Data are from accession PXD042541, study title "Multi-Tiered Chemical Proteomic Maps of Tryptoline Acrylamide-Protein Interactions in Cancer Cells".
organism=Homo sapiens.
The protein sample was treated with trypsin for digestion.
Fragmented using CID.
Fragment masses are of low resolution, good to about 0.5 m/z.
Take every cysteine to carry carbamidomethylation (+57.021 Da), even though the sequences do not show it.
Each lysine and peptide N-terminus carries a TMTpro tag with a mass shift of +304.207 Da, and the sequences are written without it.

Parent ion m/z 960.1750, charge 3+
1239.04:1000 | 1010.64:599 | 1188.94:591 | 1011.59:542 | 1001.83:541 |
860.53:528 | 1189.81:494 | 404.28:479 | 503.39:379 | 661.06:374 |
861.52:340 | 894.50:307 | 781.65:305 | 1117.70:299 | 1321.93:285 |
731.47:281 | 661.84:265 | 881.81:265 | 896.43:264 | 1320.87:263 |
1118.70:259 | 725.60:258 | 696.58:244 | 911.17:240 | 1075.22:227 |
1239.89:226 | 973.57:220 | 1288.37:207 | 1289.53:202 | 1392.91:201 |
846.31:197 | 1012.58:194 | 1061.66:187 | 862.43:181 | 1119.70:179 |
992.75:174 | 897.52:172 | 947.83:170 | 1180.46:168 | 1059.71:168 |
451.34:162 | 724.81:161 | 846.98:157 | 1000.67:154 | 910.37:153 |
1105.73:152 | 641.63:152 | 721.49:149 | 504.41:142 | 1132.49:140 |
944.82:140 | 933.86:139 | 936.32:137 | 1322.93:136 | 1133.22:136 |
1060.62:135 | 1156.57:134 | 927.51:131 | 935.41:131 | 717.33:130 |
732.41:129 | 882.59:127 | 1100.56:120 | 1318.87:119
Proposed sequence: FLEMANPNVAGLEAGSIEDIVTQR (good, 90%)
Chemical formula: C119[13C]7H205N31[15N]2O41S
Error: +5.7 ppm
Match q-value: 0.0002
Species: Homo sapiens
Measured neutral mass: 2877.503 Da
Assignments:
1239.04:1000 ? | 1010.64:599 b6 | 1188.94:591 b20^2 | 1011.59:542 ? | 1001.83:541 ? |
860.53:528 y7 | 1189.81:494 ? | 404.28:479 y3 | 503.39:379 y4 | 661.06:374 b9^2 |
861.52:340 y7 13C | 894.50:307 ? | 781.65:305 b12^2 | 1117.70:299 y10 | 1321.93:285 ? |
731.47:281 y6 | 661.84:265 ? | 881.81:265 b14^2 | 896.43:264 ? | 1320.87:263 b9 |
1118.70:259 y10 13C | 725.60:258 ? | 696.58:244 ? | 911.17:240 ? | 1075.22:227 ? |
1239.89:226 ? | 973.57:220 y8 | 1288.37:207 ? | 1289.53:202 ? | 1392.91:201 ? |
846.31:197 b13^2 | 1012.58:194 ? | 1061.66:187 ? | 862.43:181 ? | 1119.70:179 ? |
992.75:174 ? | 897.52:172 ? | 947.83:170 ? | 1180.46:168 ? | 1059.71:168 ? |
451.34:162 ? | 724.81:161 ? | 846.98:157 ? | 1000.67:154 ? | 910.37:153 b15^2 |
1105.73:152 ? | 641.63:152 ? | 721.49:149 ? | 504.41:142 y4 13C | 1132.49:140 b19^2 |
944.82:140 b16-18^2 | 933.86:139 ? | 936.32:137 ? | 1322.93:136 ? | 1133.22:136 ? |
1060.62:135 y9 | 1156.57:134 ? | 927.51:131 ? | 935.41:131 y18^2 | 717.33:130 ? |
732.41:129 y6 13C | 882.59:127 ? | 1100.56:120 ? | 1318.87:119 ?